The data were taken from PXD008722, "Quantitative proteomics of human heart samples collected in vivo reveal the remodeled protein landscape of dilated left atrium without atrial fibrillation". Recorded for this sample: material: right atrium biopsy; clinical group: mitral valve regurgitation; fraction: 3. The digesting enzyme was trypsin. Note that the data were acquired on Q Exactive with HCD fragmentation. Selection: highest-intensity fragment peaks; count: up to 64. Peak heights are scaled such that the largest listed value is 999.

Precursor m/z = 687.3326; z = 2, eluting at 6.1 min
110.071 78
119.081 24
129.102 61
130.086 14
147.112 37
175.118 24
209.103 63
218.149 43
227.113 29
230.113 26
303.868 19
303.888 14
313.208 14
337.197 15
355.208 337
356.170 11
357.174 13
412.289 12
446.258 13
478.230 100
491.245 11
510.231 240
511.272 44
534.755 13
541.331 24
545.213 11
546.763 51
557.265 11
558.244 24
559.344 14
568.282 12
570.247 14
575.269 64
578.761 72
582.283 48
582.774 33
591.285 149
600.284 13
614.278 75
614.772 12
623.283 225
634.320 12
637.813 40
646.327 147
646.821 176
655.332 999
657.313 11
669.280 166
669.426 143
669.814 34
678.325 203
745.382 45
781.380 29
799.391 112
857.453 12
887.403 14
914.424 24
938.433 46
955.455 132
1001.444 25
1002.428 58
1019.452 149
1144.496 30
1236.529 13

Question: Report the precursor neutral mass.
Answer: It comes to 1372.651 Da, via (m/z − 1.00728) × 2.

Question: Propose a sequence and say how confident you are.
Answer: RRM[Oxidation]DEISDHAK
Estimated confidence: near certain

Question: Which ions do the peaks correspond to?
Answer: 147.112 [y1], 218.149 [y2], 355.208 [y3], 557.265 [y5], 799.391 [y7], 914.424 [y8], 313.208 [b2], 575.269 [b4], 1019.452 [b8], 510.231 [b8 2+], 578.761 [b9 2+], 614.278 [b10 2+], 129.102 [y1-H2O], 130.086 [y1-NH3], 337.197 [y3-H2O], 781.380 [y7-H2O], 511.272 [b4-CH4SO], 558.244 [b4-NH3], 887.403 [b7-NH3], 955.455 [b8-CH4SO], 1001.444 [b8-H2O], 1002.428 [b8-NH3], 570.247 [b9-NH3 2+], 655.332 [parent-CH4SO 2+], 678.325 [parent-H2O 2+], 110.071 [imm H]

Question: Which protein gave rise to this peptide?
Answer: Eukaryotic translation initiation factor 5 (EIF5, P55010), residues 214 to 224.

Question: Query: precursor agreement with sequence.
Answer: Against the calculated m/z of 687.3331, the error is -0.8 ppm.

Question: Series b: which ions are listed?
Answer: b2, b4, b8, b9 and b10.